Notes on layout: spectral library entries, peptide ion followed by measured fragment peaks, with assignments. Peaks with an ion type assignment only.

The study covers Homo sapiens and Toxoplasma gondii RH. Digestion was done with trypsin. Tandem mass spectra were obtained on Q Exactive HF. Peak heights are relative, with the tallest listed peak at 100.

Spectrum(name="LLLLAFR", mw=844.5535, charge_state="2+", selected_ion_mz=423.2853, m_z=[120.081,158.093,175.120,199.181,227.176,298.212,305.163,340.260,376.199,393.225,506.311,619.394,732.474], intensity=[5,1,5,15,13,1,3,7,4,8,34,100,20], ion=["immonium F","y1-NH3","y1","a2","b2","internal LLA","y2-NH3","b3","y3-NH3","y3","y4","y5","y6"])
Assignment confidence: firm, 98%